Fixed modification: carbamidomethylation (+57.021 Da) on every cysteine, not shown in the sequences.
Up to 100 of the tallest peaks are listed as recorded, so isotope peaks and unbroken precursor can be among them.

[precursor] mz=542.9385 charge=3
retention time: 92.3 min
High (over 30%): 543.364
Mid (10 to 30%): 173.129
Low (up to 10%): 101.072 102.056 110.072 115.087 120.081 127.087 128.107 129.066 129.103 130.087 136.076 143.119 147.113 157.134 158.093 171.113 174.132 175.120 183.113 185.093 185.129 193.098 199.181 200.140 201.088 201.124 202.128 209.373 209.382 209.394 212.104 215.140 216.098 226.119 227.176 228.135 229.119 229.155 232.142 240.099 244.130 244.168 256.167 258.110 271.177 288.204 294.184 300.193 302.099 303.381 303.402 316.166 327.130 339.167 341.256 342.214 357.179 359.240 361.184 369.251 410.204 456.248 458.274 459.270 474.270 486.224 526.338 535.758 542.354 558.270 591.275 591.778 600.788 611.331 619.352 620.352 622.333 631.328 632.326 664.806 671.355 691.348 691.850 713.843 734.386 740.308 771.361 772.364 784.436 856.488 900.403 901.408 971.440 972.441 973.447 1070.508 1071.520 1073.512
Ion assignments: 175.12 -> y1+ +R, 232.14 -> y2+ +G, 361.18 -> y3+ +E, 474.27 -> y4+ +L, 611.33 -> y5+ +H, 771.36 -> y6+ +C, 900.40 -> y7+ +E, 971.44 -> y8+ +A, 486.22 -> y8++, 1070.51 -> y9+ +V, 535.76 -> y9++, 713.84 -> y12++ +VEQ, 201.12 -> b2+ +SI, 300.19 -> b3+ +V, 158.09 -> y1-NH3+, 591.28 -> y10-NH3++, 183.11 -> b2-H2O+, 173.13 -> a2+, 143.12 -> int(VA-CO), 171.11 -> int(VA), 200.14 -> int(QV-CO), 201.09 -> int(AE), 228.14 -> int(QV), 229.12 -> int(VE), 240.10 -> int(EQ-H2O), 258.11 -> int(EQ), 339.17 -> int(VEQ-H2O), 357.18 -> int(VEQ), 456.25 -> int(VEQV), 101.07 -> imm(Q), 102.06 -> imm(E), 110.07 -> imm(H), 174.13 -> a2+ iso1, 202.13 -> b2+ iso1, 591.78 -> y10-NH3++ iso1, 772.36 -> y6+ iso1, 901.41 -> y7+ iso1, 972.44 -> y8+ iso1, 973.45 -> y8+ iso2, 1071.52 -> y9+ iso1
Sequence: SIVEQVAECHLEGR (prob. 99%)
Molecular formula: C67H111N21O24S | Matched intensity: 30% | Protein: Delta-1-pyrroline-5-carboxylate synthase (P5CS, Q9VNW6) | Taxon: Drosophila melanogaster | Order not shown by the fragments: S1-I2, E4-Q5

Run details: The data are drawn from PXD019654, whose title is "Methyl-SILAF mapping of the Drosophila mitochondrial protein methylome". Sample source (organism): Drosophila melanogaster. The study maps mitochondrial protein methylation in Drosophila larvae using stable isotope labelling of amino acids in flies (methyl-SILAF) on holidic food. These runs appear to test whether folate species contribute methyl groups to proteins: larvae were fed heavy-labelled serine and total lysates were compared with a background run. The peptides result from digestion with trypsin. The data were collected using HCD fragmentation.